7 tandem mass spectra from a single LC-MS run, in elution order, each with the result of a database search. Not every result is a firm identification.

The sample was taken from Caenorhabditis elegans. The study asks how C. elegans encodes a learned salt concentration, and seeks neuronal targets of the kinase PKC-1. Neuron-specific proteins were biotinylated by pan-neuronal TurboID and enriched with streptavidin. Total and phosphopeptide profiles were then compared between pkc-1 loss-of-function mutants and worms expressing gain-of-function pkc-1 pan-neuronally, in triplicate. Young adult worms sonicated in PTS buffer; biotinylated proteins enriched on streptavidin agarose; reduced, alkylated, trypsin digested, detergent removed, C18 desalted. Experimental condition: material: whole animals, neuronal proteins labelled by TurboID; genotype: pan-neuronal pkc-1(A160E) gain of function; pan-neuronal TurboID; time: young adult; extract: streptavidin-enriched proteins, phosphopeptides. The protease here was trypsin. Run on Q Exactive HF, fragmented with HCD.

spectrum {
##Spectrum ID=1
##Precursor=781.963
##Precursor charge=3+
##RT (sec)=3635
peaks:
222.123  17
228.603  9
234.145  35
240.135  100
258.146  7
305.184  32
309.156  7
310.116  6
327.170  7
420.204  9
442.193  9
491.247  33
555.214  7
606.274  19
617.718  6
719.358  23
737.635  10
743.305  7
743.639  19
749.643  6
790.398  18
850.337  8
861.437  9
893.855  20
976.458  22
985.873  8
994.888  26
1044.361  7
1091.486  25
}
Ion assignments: 234.145: y2, 305.184: y3, 420.204: y4, 491.247: y5, 606.274: y6, 719.358: y7, 790.398: y8, 861.437: y9, 976.458: y10, 1091.486: y11, 258.146: b2, 850.337: y17-H3PO4(2+), 893.855: y18-H3PO4(2+), 994.888: y20-H3PO4(2+), 240.135: b2-H2O, 327.170: b3-H2O, 442.193: b4-H2O, 310.116: internal-DGH
Best match: EKSDSDS(+79.97)DDGHDDAALDADASK
Reliability: 70%
Lower-ranked matches: EKSDS(+79.97)DSDDGHDDAALDADASK (prob. 25%)
Localization is not certain.

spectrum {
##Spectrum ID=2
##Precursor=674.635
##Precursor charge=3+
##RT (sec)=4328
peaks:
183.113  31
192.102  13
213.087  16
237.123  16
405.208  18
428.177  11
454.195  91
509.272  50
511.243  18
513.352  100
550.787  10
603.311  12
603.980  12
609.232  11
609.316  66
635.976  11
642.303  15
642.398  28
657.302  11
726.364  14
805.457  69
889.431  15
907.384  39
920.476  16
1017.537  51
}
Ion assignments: 513.352: y4, 642.398: y5, 805.457: y6, 920.476: y7, 1017.537: y8, 509.272: y8(2+), 609.232: b9(2+), 550.787: y9-H3PO4(2+), 726.364: b6-H3PO4, 907.384: b7-H3PO4, 454.195: b7-H3PO4(2+), 237.123: a2, 213.087: internal-PD
Best match: YTHRS(+79.97)VT(+79.97)PDYEPLRK
Reliability: 50%
Lower-ranked matches: YT(+79.97)HRSVT(+79.97)PDYEPLRK (prob. 40%)
Localization is not certain.

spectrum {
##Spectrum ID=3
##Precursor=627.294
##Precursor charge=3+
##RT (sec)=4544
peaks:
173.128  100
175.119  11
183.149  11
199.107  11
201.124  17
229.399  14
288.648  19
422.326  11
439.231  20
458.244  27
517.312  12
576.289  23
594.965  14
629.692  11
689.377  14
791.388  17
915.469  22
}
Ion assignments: 175.119: y1, 439.231: y3, 576.289: y4, 288.648: y4(2+), 689.377: y5, 915.469: y7, 458.244: y7(2+), 201.124: b2, 791.388: y13-H3PO4(2+), 173.128: a2
Best match: SLPRNSET(+79.97)PELHYTR
Reliability: 60%
Lower-ranked matches: SLPRNS(+79.97)ETPELHYTR (prob. 25%)
Localization is not certain.

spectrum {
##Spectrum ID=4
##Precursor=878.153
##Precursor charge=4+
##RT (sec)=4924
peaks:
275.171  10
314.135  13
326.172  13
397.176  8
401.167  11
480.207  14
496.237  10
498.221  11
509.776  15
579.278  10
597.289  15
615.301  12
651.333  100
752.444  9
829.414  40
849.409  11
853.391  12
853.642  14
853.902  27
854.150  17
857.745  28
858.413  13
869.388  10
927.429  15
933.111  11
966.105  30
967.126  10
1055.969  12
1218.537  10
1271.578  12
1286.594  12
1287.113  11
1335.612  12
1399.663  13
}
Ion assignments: 275.171: y2, 752.444: y6, 509.776: y8(2+), 651.333: y11(2+), 1286.594: y21(2+), 853.391: y29(4+), 326.172: b3, 615.301: b6, 496.237: b5-H2O, 597.289: b6-H2O, 1055.969: b19-H3PO4(2+), 314.135: internal-PES, 853.642: y29(4+) M+1
Best match: VPESTTPEPLSVDQERDM(+15.99)T(+79.97)PGEHELQVHQK
Reliability: 30%
Lower-ranked matches: VPESTTPEPLS(+79.97)VDQERDM(+15.99)TPGEHELQVHQK (prob. 20%)
Localization is not certain.

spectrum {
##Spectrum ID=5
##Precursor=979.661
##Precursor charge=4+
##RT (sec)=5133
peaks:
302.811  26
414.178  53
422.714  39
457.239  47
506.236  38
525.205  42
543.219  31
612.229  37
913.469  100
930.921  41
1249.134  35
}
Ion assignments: 506.236: y8(2+), 414.178: b3, 543.219: b4, 612.229: b10(2+), 913.469: y8-H3PO4, 457.239: y8-H3PO4(2+), 525.205: b4-H2O
Best match: EHFEPEDDHSPVVQTQEYSASES(+79.97)PVPS(+79.97)EKSVER
Reliability: 15%
Lower-ranked matches: EHFEPEDDHSPVVQTQEYSASES(+79.97)PVPSEKS(+79.97)VER (prob. 10%); EHFEPEDDHS(+79.97)PVVQTQEYSASESPVPS(+79.97)EKSVER (prob. 10%); EHFEPEDDHS(+79.97)PVVQTQEYSASESPVPSEKS(+79.97)VER (prob. 5%)
Localization is not certain.

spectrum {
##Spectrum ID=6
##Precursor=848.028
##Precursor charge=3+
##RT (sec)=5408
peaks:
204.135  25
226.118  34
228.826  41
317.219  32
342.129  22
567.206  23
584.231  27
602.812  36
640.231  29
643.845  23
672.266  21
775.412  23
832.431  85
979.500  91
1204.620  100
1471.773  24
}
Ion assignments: 204.135: y2, 317.219: y3, 775.412: y7, 832.431: y8, 979.500: y9, 1204.620: y11, 602.812: y11(2+), 226.118: internal-PQ, 342.129: internal-PDE, 584.231: internal-PDEQN
Best match: SNSNAGGS(+79.97)PDEQNPQFGMQAQLGK
Reliability: 60%
Lower-ranked matches: S(+79.97)NSNAGGSPDEQNPQFGMQAQLGK (prob. 20%); SNS(+79.97)NAGGSPDEQNPQFGMQAQLGK (prob. 10%)
Localization is not certain.

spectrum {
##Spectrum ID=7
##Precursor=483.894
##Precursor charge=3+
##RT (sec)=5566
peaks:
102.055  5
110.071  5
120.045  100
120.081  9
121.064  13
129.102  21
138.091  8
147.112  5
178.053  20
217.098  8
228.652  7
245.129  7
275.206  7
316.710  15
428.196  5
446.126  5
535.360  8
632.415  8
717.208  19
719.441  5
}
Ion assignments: 147.112: y1, 275.206: y2, 535.360: y4, 632.415: y5, 316.710: y5(2+), 719.441: y6, 129.102: y1-H2O, 102.055: Imm-E, 120.081: Imm-F
Best match: SS(+79.97)FEAESPFLKK
Reliability: 40%
Lower-ranked matches: S(+79.97)SFEAESPFLKK (prob. 35%); SSFEAES(+79.97)PFLKK (prob. 15%)
Localization is not certain.